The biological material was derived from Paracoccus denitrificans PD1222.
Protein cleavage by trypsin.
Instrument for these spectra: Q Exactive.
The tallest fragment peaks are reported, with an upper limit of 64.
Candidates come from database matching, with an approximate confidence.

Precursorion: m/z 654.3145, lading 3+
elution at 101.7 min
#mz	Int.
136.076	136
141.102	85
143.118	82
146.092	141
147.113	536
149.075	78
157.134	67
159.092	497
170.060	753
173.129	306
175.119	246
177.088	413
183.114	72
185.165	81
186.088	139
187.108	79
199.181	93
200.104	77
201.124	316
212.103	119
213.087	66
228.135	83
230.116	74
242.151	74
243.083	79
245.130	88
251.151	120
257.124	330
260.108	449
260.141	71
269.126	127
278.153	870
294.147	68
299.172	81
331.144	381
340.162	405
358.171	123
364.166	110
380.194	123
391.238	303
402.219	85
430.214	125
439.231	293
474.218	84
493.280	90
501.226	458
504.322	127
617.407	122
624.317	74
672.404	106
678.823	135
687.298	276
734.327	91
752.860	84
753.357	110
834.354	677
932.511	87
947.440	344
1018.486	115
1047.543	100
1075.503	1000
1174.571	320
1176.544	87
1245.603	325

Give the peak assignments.
147.113 [y1 +K], 364.166 [y3 +GC(+57.02)], 501.226 [y4 +H], 687.298 [y6 +AD], 834.354 [y7 +F], 947.440 [y8 +L], 474.218 [y8^2], 1018.486 [y9 +A], 1075.503 [y10 +G], 1174.571 [y11 +V], 1245.603 [y12 +A], 752.860 [y14^2 +MQ], 257.124 [b3 +AGQ], 358.171 [b4 +T], 678.823 [y13-NH3^2], 340.162 [b4-H2O], 439.231 [b5-H2O], 173.129 [internal TV-CO], 183.114 [internal TV-H2O], 186.088 [internal GQ], 200.104 [internal QA], 201.124 [internal TV], 212.103 [internal QT-H2O], 228.135 [internal AVG], 230.116 [internal QT], 242.151 [internal GAL], 260.108 [internal MQ], 299.172 [internal QAV], 331.144 [internal MQA], 430.214 [internal VMQA], 753.357 [y14^2 isotope]

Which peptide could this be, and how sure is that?
AGQTVMQAVGALFADHGC(+57.02)K (99%)

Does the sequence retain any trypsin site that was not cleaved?
No missed sites.

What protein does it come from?
PPC domain-containing protein (Pden_4821, A1BBI8), residues 30 to 48.

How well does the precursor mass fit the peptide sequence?
Taking 654.3171 as the calculated m/z, the error equals -4.0 ppm.

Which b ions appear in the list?
b3 and b4.